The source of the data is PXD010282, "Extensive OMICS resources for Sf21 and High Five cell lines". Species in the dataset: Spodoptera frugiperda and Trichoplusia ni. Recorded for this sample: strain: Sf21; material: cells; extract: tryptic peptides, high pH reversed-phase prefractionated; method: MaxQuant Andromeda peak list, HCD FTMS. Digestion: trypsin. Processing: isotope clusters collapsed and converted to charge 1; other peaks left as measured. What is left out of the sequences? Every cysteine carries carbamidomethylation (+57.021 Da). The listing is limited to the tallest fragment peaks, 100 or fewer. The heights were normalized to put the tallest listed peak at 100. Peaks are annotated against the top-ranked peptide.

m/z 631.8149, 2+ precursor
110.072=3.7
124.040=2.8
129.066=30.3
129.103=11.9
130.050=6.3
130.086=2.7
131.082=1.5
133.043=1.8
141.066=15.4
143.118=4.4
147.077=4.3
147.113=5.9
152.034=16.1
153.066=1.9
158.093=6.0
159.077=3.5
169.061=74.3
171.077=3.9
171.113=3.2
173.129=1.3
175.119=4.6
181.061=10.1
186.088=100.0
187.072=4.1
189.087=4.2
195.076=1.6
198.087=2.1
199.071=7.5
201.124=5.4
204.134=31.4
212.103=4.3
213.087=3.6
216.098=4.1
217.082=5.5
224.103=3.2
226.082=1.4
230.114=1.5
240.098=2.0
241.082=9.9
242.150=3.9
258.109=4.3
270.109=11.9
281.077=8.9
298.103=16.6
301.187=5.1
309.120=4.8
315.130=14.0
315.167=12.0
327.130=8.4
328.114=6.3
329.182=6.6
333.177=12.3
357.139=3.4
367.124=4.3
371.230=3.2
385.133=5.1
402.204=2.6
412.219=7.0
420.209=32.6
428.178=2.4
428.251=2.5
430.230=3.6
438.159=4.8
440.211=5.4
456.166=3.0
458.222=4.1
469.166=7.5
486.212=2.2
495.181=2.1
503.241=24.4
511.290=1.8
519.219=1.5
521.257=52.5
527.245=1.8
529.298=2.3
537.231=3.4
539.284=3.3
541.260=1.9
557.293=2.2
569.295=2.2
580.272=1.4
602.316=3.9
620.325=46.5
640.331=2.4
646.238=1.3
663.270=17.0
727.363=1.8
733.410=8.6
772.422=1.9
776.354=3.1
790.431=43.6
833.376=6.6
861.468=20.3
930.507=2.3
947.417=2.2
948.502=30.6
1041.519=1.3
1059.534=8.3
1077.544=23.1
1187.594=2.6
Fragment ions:
int. AG 129.066
y1-18 129.103
y1-17 130.086
int. SA-28 131.082
int. SA-18 141.066
int. GI-28 143.118
y1 147.113
a2 158.093
int. SA 159.077
b2-17 169.061
int. TS-18 171.077
int. GI 171.113
int. VT-28 173.129
b2 186.088
int. EG 187.072
int. TS 189.087
int. SAG-18 198.087
int. ES-18 199.071
int. VT 201.124
y2 204.134
int. SAG 216.098
int. ES 217.082
int. QE-28 230.114
int. QE-18 240.098
int. AGI 242.150
int. QE 258.109
b3-17 298.103
b3 315.130
y3-18 315.167
int. SAGI 329.182
y3 333.177
int. GIVT 371.230
b4-17 385.133
y4 420.209
y5 521.257
y6-18 602.316
y6 620.325
y7 733.410
y8-18 772.422
y8 790.431
y9 861.468
y10 948.502
y11-18 1059.534
y11 1077.544
y12-18 1187.594
Putative peptide: GQESAGIVTSEGK
Confidence: 99%
Other possibilities: none
Modified residues: none; Formula: C51H87N15O22; Error: +0.2 ppm; Cleavages seen: 11 of 12; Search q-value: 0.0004; Precursor neutral mass: 1261.615 Da; Residues the ladder does not order: G1-Q2